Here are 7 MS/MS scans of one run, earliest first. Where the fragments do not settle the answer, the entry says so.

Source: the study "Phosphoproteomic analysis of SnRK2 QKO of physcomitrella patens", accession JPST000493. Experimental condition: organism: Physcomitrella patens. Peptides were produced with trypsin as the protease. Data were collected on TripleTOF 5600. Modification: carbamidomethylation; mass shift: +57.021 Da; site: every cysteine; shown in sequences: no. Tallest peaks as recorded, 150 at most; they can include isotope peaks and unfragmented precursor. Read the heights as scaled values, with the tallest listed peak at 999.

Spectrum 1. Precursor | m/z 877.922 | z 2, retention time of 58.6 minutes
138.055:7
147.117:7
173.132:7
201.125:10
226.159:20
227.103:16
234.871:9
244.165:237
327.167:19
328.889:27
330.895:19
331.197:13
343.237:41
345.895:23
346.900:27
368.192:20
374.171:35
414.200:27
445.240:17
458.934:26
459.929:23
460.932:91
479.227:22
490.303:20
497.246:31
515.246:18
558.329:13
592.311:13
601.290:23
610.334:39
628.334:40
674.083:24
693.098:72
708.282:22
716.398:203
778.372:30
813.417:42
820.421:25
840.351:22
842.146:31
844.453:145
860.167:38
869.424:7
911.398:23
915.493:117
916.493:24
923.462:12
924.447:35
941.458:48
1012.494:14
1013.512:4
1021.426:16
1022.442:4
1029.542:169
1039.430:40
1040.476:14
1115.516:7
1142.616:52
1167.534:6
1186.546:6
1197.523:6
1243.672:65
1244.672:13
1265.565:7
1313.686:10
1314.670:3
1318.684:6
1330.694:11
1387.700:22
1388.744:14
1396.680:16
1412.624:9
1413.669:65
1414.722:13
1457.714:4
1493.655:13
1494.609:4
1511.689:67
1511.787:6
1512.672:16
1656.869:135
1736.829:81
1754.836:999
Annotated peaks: b2 = 201.125, internal-PE = 227.103, y2 = 244.165, b4-H3PO4 = 327.167, y3 = 343.237, internal-PEF = 374.171, b5-H3PO4 = 414.200, y4 = 490.303, b6-H3PO4 = 515.246, b7-H3PO4 = 628.334, y6 = 716.398, b9-H3PO4 = 813.417, b8 = 840.351, y8 = 844.453, prec-NH3++ = 869.424, b9 = 911.398, y9 = 915.493, y9 M+1 = 916.493, b11-H3PO4 = 941.458, y10-NH3 = 1012.494, b11-H2O = 1021.426, y10 = 1029.542, b11 = 1039.430, y11 = 1142.616, y12 = 1243.672, y12 M+1 = 1244.672, b13 = 1265.565, y13-NH3 = 1313.686, y13 = 1330.694, y14 = 1387.700, b14 = 1412.624, b15-H2O = 1493.655, b15 = 1511.689, prec = 1754.836
Assignment: SLS[Phospho]GSTLNAGAPEFVPK (prob. 80%); alternatively S[Phospho]LSGSTLNAGAPEFVPK (prob. 15%)
The doubt is over which residue is modified.

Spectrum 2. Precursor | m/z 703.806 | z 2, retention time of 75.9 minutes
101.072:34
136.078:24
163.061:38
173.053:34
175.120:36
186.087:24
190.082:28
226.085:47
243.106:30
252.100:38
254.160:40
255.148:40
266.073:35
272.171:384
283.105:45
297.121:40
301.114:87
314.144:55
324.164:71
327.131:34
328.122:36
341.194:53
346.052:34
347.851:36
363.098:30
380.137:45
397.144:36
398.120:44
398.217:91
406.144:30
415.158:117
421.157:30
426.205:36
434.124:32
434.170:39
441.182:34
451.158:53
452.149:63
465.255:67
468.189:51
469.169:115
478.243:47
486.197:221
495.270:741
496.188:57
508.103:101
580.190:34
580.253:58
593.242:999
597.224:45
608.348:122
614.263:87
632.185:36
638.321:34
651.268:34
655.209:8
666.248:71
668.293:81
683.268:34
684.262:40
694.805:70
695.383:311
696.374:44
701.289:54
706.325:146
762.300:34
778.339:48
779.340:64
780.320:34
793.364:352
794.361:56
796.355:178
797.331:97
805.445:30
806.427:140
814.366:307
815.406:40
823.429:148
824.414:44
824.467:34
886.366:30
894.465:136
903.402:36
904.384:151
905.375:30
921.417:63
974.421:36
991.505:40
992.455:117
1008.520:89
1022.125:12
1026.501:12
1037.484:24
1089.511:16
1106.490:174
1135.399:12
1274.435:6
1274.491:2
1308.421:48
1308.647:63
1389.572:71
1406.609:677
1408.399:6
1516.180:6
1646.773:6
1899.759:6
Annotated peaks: immonium Q = 101.072, b2 = 173.053, y1 = 175.120, internal-GQ = 186.087, internal-QN = 243.106, y2-H2O = 254.160, y2-NH3 = 255.148, y2 = 272.171, b3-H2O = 283.105, b3 = 301.114, internal-QNA = 314.144, y3-H3PO4 = 341.194, b4-H2O = 397.144, y4-H3PO4 = 398.217, b4 = 415.158, y3-H2O = 421.157, b5-H2O = 468.189, b5-NH3 = 469.169, b5 = 486.197, y5-H3PO4 = 495.270, y4 = 496.188, y5 = 593.242, b6-NH3 = 597.224, y6-H3PO4 = 608.348, b6 = 614.263, b7-H2O = 683.268, b7-NH3 = 684.262, prec-H2O++ = 694.805, y7-H3PO4 = 695.383, b7 = 701.289, y6 = 706.325, y7 = 793.364, y7 M+1 = 794.361, b8-H2O = 796.355, b8-NH3 = 797.331, b8 = 814.366, y8-H3PO4 = 823.429, y9-H3PO4 = 894.465, y8-H2O = 903.402, y8-NH3 = 904.384, y8 = 921.417, y9 = 992.455, y10-H3PO4 = 1008.520, b11-H3PO4 = 1037.484, y10 = 1106.490, prec = 1406.609
Assignment: DGQNAQSLPGS[Phospho]PR (prob. 99%)
Elemental formula: C53H88N19O24P
Explained intensity: 74%
Cleavages seen: 10 of 12
Order not shown by the fragments: D1-G2, G10-S11

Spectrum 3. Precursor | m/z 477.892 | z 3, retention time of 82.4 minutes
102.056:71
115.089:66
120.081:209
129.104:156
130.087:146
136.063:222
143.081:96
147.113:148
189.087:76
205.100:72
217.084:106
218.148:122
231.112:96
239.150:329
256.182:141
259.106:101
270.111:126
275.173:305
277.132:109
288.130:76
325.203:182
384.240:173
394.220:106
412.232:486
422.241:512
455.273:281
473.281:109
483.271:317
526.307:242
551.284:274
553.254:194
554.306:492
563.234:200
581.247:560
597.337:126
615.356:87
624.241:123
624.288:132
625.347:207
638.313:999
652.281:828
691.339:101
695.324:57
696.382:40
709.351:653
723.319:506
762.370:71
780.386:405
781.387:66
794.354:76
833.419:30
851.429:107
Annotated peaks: immonium E = 102.056, immonium F = 120.081, y1-NH3 = 130.087, internal-AA = 143.081, y1 = 147.113, internal-SE-CO = 189.087, internal-SE = 217.084, y2 = 218.148, b2-NH3 = 239.150, b2 = 256.182, y3 = 275.173, b3-H3PO4 = 325.203, b4-H3PO4 = 412.232, y4 = 422.241, b5-H3PO4 = 483.271, y5 = 551.284, b6-H3PO4 = 554.306, b5-H2O = 563.234, b5 = 581.247, a6 = 624.288, b7-H3PO4 = 625.347, y6 = 638.313, b6 = 652.281, y7-H2O = 691.339, a7 = 695.324, b8-H3PO4 = 696.382, y7 = 709.351, b7 = 723.319, y8-H2O = 762.370, y8 = 780.386, y8 M+1 = 781.387, b8 = 794.354, y9-H2O = 833.419, y9 = 851.429
Assignment: VRS[Phospho]SAAAASEFGAK (prob. 90%); alternatively VRSS[Phospho]AAAASEFGAK (prob. 10%)
The doubt is over which residue is modified.
Elemental formula: C57H95N18O23P
Explained intensity: 79%
Cleavages seen: 10 of 13
Order not shown by the fragments: V1-R2, S3-A5

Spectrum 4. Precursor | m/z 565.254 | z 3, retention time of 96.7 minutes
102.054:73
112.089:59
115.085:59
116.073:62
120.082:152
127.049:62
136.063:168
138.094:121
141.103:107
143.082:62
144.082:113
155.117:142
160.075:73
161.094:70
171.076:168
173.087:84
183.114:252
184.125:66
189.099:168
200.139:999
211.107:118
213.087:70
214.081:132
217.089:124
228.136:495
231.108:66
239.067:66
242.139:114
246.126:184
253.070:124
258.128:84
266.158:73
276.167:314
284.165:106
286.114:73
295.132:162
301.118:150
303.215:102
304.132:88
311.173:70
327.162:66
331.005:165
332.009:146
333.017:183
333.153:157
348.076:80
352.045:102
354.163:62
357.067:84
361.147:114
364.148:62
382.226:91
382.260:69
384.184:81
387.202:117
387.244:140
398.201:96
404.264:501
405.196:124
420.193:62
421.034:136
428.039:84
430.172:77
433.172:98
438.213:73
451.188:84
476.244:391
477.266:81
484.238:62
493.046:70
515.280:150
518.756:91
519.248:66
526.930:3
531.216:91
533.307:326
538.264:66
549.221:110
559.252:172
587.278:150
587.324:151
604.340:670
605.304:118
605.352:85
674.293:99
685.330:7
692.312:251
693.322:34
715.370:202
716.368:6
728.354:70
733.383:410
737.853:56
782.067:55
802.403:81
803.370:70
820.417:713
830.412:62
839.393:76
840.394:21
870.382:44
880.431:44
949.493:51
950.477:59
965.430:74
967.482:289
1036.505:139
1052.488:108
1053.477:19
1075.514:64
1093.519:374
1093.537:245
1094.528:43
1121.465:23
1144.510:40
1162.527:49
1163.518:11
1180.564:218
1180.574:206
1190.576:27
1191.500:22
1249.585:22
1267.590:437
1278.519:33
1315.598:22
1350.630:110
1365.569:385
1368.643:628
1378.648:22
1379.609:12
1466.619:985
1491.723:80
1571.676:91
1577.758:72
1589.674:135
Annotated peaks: immonium E = 102.054, immonium R-NH3 = 112.089, immonium F = 120.082, a2 = 200.139, b2-NH3 = 211.107, b2 = 228.136, y2 = 303.215, b3-H2O = 311.173, internal-FSE = 364.148, internal-ETR = 387.202, b4-H2O = 398.201, y3 = 404.264, y8++ = 484.238, y9-H3PO4++ = 518.756, y4 = 533.307, prec-H2O+++ = 559.252, y5-NH3 = 587.324, y5 = 604.340, y12-H2O++ = 674.293, y6-H2O = 715.370, y6-H2O M+1 = 716.368, y6 = 733.383, y7-H2O = 802.403, y7 = 820.417, y8-H2O = 949.493, y8-NH3 = 950.477, y8 = 967.482, y9-H3PO4 = 1036.505, y10-H3PO4 = 1093.519, y10-H3PO4 M+1 = 1094.528, y11-H3PO4 = 1180.564, y10 = 1191.500, y12-H3PO4 = 1267.590, y11 = 1278.519, y12 = 1365.569, y13-H3PO4 = 1368.643, y13 = 1466.619
Assignment: NLTSSGS[Phospho]FSEAETRK (prob. 95%)
Elemental formula: C66H109N20O30P
Explained intensity: 50%
Cleavages seen: 11 of 14
Order not shown by the fragments: N1-L2, G6-S7, R14-K15

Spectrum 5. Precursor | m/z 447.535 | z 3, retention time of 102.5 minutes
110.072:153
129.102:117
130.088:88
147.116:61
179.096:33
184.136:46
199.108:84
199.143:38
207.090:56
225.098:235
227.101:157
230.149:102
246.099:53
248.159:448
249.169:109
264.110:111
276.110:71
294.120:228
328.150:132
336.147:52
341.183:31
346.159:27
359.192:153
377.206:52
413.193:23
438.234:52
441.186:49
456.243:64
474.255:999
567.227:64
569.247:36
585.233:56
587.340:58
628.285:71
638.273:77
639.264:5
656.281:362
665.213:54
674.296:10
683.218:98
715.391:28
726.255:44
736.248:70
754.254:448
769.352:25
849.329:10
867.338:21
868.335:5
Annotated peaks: immonium H = 110.072, y1-H2O = 129.102, y1-NH3 = 130.088, internal-PE-CO = 199.108, b2-H2O = 207.090, b2 = 225.098, internal-PE = 227.101, y2-H2O = 230.149, y2 = 248.159, b3-H3PO4 = 294.120, internal-PET = 328.150, y3-H2O = 359.192, y3 = 377.206, b4-H3PO4 = 441.186, y4-H2O = 456.243, y4 = 474.255, y5 = 587.340, b7-H3PO4 = 656.281, b6-H2O = 665.213, b6 = 683.218, y7 = 715.391, a7 = 726.255, b7-H2O = 736.248, b7 = 754.254, b8-H2O = 849.329, b8 = 867.338, b8 M+1 = 868.335
Assignment: SHS[Phospho]FSGAIPETK (prob. 90%); alternatively SHSFS[Phospho]GAIPETK (prob. 5%)
The doubt is over which residue is modified.
Elemental formula: C55H86N15O22P
Explained intensity: 80%
Cleavages seen: 7 of 11
Order not shown by the fragments: S1-H2, S3-S5, T11-K12

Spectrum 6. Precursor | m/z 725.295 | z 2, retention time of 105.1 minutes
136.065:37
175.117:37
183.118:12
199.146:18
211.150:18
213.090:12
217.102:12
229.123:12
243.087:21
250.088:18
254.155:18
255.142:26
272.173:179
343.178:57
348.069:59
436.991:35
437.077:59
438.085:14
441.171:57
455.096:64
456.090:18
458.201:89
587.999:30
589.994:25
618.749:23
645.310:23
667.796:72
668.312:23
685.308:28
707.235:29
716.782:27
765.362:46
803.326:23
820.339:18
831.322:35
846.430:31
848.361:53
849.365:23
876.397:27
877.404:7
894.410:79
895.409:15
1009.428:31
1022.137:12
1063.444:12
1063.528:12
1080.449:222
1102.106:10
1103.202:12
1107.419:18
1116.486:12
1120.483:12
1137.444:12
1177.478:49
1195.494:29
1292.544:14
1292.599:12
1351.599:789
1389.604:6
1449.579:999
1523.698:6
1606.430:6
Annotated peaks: y1 = 175.117, y2-NH3 = 255.142, y2 = 272.173, b3 = 343.178, b4-NH3 = 441.171, b4 = 458.201, prec-NH3++ = 716.782, y6-H3PO4 = 765.362, b7-NH3 = 831.322, b7 = 848.361, b7 M+1 = 849.365, y7-H3PO4 = 894.410, y7-H3PO4 M+1 = 895.409, y8-H3PO4 = 1009.428, b9-H3PO4 = 1080.449, y8 = 1107.419, b10-H3PO4 = 1177.478, y10-H3PO4 = 1195.494, prec = 1449.579
Assignment: RADDEFNYS[Phospho]PR (prob. 99%)
Elemental formula: C58H85N18O24P
Explained intensity: 55%
Cleavages seen: 5 of 10
Order not shown by the fragments: R1-D3, E5-N7, Y8-S9

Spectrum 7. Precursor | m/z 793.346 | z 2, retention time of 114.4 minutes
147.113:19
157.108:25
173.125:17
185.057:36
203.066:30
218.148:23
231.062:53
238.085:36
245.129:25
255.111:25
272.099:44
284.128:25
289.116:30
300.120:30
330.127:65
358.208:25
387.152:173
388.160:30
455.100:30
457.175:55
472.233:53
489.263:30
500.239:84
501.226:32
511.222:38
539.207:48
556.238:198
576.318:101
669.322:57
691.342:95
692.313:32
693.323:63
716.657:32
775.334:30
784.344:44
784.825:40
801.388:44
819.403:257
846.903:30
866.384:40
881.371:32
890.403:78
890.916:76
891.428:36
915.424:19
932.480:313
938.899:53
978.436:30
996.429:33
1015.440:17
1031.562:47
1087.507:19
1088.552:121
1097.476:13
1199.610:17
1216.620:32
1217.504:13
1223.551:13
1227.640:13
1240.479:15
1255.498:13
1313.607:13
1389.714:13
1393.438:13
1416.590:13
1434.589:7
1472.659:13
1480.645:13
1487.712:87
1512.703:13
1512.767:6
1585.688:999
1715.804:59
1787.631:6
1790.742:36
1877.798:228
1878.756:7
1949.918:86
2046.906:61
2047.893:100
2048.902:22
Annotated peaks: y1-H2O = 157.108, b2-H2O = 185.057, b2 = 203.066, internal-SNS = 289.116, y3-NH3 = 358.208, b5-H3PO4 = 457.175, b6-H3PO4 = 556.238, y5 = 576.318, b7-H3PO4 = 669.322, y6 = 691.342, y12++ = 692.313, prec-H2O++ = 784.344, prec-NH3++ = 784.825, y7-H2O = 801.388, y7 = 819.403, y8 = 932.480, y9 = 1031.562, y10 = 1088.552, y11-NH3 = 1199.610, y11 = 1216.620, b13-H3PO4 = 1313.607, y13-H2O = 1480.645, prec = 1585.688
Assignment: SDS[Phospho]QGVIQDSNSLR (prob. 85%); alternatively S[Phospho]DSQGVIQDSNSLR (prob. 10%)
The doubt is over which residue is modified.
Elemental formula: C59H101N20O29P
Explained intensity: 53%
Cleavages seen: 8 of 13
Order not shown by the fragments: S1-D2, S10-R14